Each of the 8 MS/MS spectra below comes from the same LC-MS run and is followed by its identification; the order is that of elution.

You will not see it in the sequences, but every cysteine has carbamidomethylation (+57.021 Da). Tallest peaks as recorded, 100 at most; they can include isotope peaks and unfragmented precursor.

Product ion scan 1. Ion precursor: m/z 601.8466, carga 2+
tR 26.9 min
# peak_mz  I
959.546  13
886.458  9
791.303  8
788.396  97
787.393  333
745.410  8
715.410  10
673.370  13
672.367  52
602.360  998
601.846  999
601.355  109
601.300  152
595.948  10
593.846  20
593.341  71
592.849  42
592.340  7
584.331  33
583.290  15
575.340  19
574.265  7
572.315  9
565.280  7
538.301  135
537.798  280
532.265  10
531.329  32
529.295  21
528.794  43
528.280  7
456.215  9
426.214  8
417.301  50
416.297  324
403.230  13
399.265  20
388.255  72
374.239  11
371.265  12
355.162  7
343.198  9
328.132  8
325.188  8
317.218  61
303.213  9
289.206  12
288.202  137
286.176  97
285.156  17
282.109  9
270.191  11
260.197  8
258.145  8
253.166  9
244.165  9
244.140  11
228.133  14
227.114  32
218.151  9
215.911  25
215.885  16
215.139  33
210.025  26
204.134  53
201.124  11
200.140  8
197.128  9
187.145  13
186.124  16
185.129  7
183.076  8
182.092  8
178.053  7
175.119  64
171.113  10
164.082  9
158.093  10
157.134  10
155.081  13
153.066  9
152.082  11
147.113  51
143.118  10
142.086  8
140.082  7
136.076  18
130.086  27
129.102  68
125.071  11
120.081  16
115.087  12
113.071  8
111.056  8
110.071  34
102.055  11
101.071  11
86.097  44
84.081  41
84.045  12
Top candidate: SRLTVDDIRK (99%)
Formula: C50H91N17O17
Calculated monoisotopic mass: 1201.6779 Da
Annotation:
m/z 601.846: prec 2+
m/z 787.393: b7
m/z 416.297: y3
m/z 788.396: b7 M+1
m/z 593.341: prec-NH3 2+
m/z 129.102: y1-H2O
m/z 672.367: b6
m/z 147.113: y1
m/z 417.301: y3 M+1
m/z 86.097: imm. L/I
m/z 528.794: b9 2+
m/z 592.849: prec-H2O 2+
m/z 84.081: imm. K-NH3
m/z 227.114: b2-NH3
m/z 531.329: y4
m/z 130.086: y1-NH3
m/z 529.295: b9 2+ M+1
m/z 593.846: prec-NH3 2+ M+1
m/z 399.265: y3-NH3
m/z 959.546: y8
m/z 673.370: b6 M+1
m/z 244.140: b2
m/z 303.213: y2
m/z 745.410: y6

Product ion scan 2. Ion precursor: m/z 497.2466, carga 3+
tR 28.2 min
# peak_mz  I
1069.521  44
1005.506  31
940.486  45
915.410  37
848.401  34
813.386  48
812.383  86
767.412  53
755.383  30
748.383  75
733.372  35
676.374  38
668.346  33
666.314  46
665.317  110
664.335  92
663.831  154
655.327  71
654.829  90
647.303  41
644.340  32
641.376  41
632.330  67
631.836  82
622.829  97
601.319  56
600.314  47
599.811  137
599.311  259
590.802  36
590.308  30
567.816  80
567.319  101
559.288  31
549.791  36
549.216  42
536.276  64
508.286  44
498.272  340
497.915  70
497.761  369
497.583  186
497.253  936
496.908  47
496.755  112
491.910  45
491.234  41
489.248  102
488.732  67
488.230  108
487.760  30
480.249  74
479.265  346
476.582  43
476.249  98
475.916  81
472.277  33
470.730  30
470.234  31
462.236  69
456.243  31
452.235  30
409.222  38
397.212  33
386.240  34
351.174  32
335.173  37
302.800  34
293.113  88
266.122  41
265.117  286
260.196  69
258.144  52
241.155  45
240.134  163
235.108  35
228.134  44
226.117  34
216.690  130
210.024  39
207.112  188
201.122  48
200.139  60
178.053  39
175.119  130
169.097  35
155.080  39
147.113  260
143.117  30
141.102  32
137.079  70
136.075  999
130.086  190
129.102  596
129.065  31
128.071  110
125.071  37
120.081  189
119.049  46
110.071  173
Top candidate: YEKEKFEEM[Oxidation]IK (99%)
Formula: C67H104N14O22S
Calculated monoisotopic mass: 1488.7170 Da
Annotation:
m/z 136.075: imm. Y
m/z 129.102: y1-H2O
m/z 265.117: a2
m/z 147.113: y1
m/z 599.311: y9 2+
m/z 130.086: y1-NH3
m/z 120.081: imm. F
m/z 663.831: y10 2+
m/z 599.811: y9 2+ M+1
m/z 665.317: y5
m/z 476.249: prec-CH4SO 3+ M+1
m/z 664.335: y10 2+ M+1
m/z 654.829: y10-H2O 2+
m/z 293.113: b2
m/z 812.383: y6
m/z 631.836: y10-CH4SO 2+
m/z 475.916: prec-CH4SO 3+
m/z 748.383: y6-CH4SO
m/z 655.327: y10-H2O 2+ M+1
m/z 137.079: imm. Y M+1
m/z 260.196: y2
m/z 536.276: y4
m/z 601.319: y5-CH4SO
m/z 813.386: y6 M+1
m/z 600.314: y9 2+ M+2
m/z 666.314: y5 M+1
m/z 940.486: y7
m/z 1069.521: y8
m/z 476.582: prec-CH4SO 3+ M+2
m/z 266.122: a2 M+1
m/z 647.303: y5-H2O
m/z 590.802: y9-NH3 2+
m/z 386.240: KEK internal
m/z 472.277: y4-CH4SO
m/z 590.308: y9-H2O 2+

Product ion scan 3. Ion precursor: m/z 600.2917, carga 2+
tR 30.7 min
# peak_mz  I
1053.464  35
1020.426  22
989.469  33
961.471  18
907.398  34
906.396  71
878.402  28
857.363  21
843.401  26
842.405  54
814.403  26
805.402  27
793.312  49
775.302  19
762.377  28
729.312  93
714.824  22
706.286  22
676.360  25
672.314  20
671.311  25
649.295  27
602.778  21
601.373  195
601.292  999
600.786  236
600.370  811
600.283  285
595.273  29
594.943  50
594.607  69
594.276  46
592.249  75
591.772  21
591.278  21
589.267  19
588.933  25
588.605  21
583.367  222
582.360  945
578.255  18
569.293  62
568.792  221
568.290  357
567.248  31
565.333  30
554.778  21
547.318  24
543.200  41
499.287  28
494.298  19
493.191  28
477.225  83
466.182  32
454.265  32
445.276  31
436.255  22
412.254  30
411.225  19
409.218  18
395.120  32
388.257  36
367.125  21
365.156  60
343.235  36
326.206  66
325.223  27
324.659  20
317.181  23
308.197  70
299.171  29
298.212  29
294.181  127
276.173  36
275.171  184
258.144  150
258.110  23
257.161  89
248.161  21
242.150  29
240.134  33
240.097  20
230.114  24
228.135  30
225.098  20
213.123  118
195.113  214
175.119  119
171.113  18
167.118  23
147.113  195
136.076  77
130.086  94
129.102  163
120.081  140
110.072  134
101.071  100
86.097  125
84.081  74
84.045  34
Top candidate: ARM[Oxidation]DSESLFK (98%)
Formula: C50H82N14O18S
Calculated monoisotopic mass: 1198.5652 Da
Annotation:
m/z 568.290: prec-CH4SO 2+
m/z 568.792: prec-CH4SO 2+ M+1
m/z 147.113: y1
m/z 129.102: y1-H2O
m/z 120.081: imm. F
m/z 294.181: y2
m/z 86.097: imm. L/I
m/z 130.086: y1-NH3
m/z 729.312: b7-CH4SO
m/z 84.081: imm. K-NH3
m/z 906.396: b8
m/z 569.293: prec-CH4SO 2+ M+2
m/z 842.405: b8-CH4SO
m/z 793.312: b7
m/z 1053.464: b9
m/z 84.045: imm. E-H2O
m/z 907.398: b8 M+1
m/z 989.469: b9-CH4SO
m/z 878.402: a8
m/z 843.401: b8-CH4SO M+1
m/z 706.286: b6
m/z 591.772: prec-NH3 2+
m/z 591.278: prec-H2O 2+
m/z 494.298: y4
m/z 775.302: b7-H2O

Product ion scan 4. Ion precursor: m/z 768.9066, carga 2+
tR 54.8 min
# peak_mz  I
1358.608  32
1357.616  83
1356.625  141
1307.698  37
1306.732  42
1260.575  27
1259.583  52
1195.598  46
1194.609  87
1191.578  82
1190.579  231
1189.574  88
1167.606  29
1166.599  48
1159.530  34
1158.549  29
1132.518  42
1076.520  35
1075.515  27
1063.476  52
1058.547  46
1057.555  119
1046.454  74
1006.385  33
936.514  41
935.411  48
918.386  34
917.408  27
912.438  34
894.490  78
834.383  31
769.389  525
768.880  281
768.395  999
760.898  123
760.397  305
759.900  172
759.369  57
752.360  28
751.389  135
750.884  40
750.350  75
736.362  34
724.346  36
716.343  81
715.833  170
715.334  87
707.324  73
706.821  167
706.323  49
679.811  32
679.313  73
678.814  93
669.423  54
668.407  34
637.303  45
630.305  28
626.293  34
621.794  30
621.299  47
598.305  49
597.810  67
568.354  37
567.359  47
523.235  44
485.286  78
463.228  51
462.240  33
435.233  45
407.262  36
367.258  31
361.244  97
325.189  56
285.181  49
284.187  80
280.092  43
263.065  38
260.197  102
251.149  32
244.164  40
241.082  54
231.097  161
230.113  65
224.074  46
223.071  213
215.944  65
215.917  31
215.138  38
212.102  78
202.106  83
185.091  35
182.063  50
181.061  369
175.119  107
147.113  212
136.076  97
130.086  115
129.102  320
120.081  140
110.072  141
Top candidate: QTIHYYEQITLK (99%)
Formula: C71H109N17O21
Calculated monoisotopic mass: 1535.7984 Da
Annotation:
m/z 129.102: y1-H2O
m/z 760.397: prec-NH3 2+
m/z 147.113: y1
m/z 759.900: prec-H2O 2+
m/z 110.072: imm. H
m/z 760.898: prec-NH3 2+ M+1
m/z 1057.555: y8
m/z 130.086: y1-NH3
m/z 260.197: y2
m/z 361.244: y3
m/z 136.076: imm. Y
m/z 1194.609: y9
m/z 212.102: b2-H2O
m/z 894.490: y7
m/z 1046.454: b8-NH3
m/z 597.810: y9 2+
m/z 230.113: b2
m/z 325.189: b3-H2O
m/z 1259.583: b10-H2O
m/z 1063.476: b8
m/z 463.228: b4-NH3
m/z 935.411: b7
m/z 523.235: b8-H2O 2+
m/z 1307.698: y10
m/z 918.386: b7-NH3
m/z 1159.530: b9-NH3
m/z 626.293: b5-NH3
m/z 462.240: b4-H2O
m/z 1158.549: b9-H2O
m/z 630.305: b10-H2O 2+
m/z 917.408: b7-H2O

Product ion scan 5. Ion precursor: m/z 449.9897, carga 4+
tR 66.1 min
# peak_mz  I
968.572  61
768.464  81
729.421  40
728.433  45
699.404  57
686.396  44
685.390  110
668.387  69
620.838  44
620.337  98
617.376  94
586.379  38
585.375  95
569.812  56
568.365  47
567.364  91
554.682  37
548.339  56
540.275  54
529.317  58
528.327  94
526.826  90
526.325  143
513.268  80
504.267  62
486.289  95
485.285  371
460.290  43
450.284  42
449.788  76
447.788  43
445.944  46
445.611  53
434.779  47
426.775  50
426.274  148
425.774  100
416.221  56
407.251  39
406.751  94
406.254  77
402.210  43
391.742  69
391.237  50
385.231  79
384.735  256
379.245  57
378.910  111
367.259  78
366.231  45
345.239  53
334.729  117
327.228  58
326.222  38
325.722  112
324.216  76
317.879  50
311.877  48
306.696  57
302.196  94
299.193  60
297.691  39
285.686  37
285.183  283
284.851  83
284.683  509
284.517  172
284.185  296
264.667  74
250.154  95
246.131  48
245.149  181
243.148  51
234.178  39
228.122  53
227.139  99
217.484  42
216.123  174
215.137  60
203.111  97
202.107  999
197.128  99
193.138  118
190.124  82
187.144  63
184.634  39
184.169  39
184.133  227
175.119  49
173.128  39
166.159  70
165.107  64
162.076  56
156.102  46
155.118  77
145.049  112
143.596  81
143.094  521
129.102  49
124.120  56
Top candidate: ELDTVTLEDIKEHVR (90%)
Formula: C77H129N21O28
Calculated monoisotopic mass: 1795.9316 Da
Annotation:
m/z 620.337: y10 2+
m/z 513.268: y8 2+
m/z 668.387: y5
m/z 504.267: y8-H2O 2+
m/z 215.137: a2
m/z 569.812: y9 2+
m/z 391.237: y6 2+
m/z 175.119: y1
m/z 620.838: y10 2+ M+1

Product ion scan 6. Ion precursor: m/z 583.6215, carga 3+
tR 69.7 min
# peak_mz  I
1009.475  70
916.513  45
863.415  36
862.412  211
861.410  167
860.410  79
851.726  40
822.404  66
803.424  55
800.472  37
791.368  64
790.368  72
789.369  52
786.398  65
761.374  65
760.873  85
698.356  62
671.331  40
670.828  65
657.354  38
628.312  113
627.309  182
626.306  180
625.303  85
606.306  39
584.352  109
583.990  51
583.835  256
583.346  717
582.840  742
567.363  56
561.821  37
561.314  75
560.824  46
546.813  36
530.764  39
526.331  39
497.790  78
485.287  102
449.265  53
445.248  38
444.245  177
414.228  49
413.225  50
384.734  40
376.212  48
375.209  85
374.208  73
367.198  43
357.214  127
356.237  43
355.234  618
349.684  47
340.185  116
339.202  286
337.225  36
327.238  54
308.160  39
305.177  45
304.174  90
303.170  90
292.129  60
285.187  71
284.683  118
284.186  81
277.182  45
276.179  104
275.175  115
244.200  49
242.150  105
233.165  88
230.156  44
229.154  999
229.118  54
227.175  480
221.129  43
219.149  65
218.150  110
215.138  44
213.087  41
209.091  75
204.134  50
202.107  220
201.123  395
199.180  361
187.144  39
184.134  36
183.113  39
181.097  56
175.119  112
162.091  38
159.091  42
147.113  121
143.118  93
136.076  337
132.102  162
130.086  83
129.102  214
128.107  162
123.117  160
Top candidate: DLYQEWKENVPEAK (99%)
Formula: C79H117N19O26
Calculated monoisotopic mass: 1747.8417 Da
Annotation:
m/z 201.123: a2
m/z 136.076: imm. Y
m/z 129.102: y1-H2O
m/z 444.245: y4
m/z 147.113: y1
m/z 218.150: y2
m/z 760.873: y12 2+
m/z 130.086: y1-NH3
m/z 786.398: y7
m/z 670.828: y11-NH3 2+
m/z 761.374: y12 2+ M+1
m/z 229.118: b2
m/z 159.091: imm. W
m/z 671.331: y11-NH3 2+ M+1
m/z 606.306: y10-H2O 2+
m/z 445.248: y4 M+1
m/z 657.354: y6

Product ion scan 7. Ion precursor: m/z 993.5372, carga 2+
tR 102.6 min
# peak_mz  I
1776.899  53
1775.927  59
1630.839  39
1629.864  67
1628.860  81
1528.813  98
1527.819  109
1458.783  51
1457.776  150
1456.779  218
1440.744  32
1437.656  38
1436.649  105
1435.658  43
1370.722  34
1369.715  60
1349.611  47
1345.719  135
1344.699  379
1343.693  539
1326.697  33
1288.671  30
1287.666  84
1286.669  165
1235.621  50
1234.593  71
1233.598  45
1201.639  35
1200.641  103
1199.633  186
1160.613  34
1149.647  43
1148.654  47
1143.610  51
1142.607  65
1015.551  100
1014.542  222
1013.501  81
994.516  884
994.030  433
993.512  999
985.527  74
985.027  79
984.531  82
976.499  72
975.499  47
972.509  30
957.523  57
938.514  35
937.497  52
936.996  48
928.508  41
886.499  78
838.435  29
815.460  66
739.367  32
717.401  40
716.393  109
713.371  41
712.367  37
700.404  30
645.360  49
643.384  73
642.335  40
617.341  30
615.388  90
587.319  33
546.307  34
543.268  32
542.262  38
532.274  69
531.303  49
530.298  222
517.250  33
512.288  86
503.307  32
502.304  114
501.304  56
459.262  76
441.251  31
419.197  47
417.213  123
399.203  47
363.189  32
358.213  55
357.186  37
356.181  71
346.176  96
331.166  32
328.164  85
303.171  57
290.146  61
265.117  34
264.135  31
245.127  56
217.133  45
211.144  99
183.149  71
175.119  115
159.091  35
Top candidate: LPFTALGSGQGAAVALLEDR (99%)
Formula: C88H144N24O28
Calculated monoisotopic mass: 1985.0582 Da
Annotation:
m/z 1343.693: y14
m/z 1344.699: y14 M+1
m/z 530.298: b5
m/z 1456.779: y15
m/z 1199.633: y12
m/z 1286.669: y13
m/z 1457.776: y15 M+1
m/z 417.213: PFTA internal
m/z 175.119: y1
m/z 502.304: a5
m/z 1527.819: y16
m/z 716.393: y6
m/z 1200.641: y12 M+1
m/z 211.144: b2
m/z 1528.813: y16 M+1
m/z 346.176: PFT internal
m/z 615.388: a6
m/z 512.288: b5-H2O
m/z 328.164: QGAA internal
m/z 1287.666: y13 M+1
m/z 984.531: prec-H2O 2+
m/z 1628.860: y17
m/z 985.027: prec-H2O 2+ M+1
m/z 886.499: y8
m/z 459.262: b4
m/z 985.527: prec-H2O 2+ M+2
m/z 643.384: b6
m/z 183.149: a2
m/z 532.274: y4
m/z 1629.864: y17 M+1
m/z 815.460: y7
m/z 1142.607: y11
m/z 290.146: y2
m/z 1775.927: y18
m/z 245.127: PF internal
m/z 358.213: b3
m/z 937.497: y19 2+ M+1
m/z 1458.783: y15 M+2
m/z 1143.610: y11 M+1
m/z 531.303: b5 M+1
m/z 645.360: y5
m/z 936.996: y19 2+
m/z 217.133: PF-CO internal
m/z 717.401: y6 M+1
m/z 1201.639: y12 M+2
m/z 587.319: PFTALG internal
m/z 503.307: a5 M+1
m/z 441.251: b4-H2O
m/z 972.509: b10
m/z 700.404: b7
m/z 1288.671: y13 M+2

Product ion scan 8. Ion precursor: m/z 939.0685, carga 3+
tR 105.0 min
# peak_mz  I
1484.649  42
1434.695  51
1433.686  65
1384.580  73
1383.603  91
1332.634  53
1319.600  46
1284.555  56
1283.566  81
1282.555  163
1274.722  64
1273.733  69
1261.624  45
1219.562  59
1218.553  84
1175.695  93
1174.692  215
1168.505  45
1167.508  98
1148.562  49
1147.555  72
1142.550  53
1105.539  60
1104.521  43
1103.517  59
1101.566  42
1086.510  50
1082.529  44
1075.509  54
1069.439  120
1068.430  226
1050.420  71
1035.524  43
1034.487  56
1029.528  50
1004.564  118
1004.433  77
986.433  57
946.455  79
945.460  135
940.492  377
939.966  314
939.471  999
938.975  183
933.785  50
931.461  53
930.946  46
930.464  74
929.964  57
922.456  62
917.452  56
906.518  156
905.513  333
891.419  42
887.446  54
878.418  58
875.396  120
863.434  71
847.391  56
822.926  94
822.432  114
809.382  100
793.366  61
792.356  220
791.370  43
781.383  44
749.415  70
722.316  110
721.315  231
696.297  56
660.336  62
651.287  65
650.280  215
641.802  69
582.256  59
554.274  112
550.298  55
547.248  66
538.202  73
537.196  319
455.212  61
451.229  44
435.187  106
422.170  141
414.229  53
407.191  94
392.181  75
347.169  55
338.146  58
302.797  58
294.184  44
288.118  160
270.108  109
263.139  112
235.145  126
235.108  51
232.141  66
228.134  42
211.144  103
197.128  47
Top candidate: ATDFFGGIFM[Oxidation]NNTTDVEM[Oxidation]AAIDCDK (99%)
Formula: C119H179N29O44S3
Calculated monoisotopic mass: 2814.1823 Da
Annotation:
m/z 537.196: y4
m/z 721.315: y6
m/z 1068.430: y9
m/z 792.356: y7
m/z 650.280: y5
m/z 288.118: b3
m/z 422.170: y3
m/z 875.396: y8-CH4SO
m/z 1069.439: y9 M+1
m/z 722.316: y6 M+1
m/z 270.108: b3-H2O
m/z 435.187: b4
m/z 809.382: b8
m/z 1167.508: y10
m/z 407.191: a4
m/z 1004.433: y9-CH4SO
m/z 538.202: y4 M+1
m/z 1050.420: y9-H2O
m/z 651.287: y5 M+1
m/z 793.366: y7 M+1
m/z 582.256: b5
m/z 696.297: b7
m/z 1168.505: y10 M+1
m/z 781.383: a8
m/z 791.370: b8-H2O
m/z 228.134: GGI internal

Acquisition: The sample was prepared from Mus musculus. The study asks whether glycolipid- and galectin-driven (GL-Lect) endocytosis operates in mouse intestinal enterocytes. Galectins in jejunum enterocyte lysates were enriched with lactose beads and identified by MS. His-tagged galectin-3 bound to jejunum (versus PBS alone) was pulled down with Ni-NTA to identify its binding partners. The enzyme used for digestion was trypsin. MS2 fragmentation method: HCD.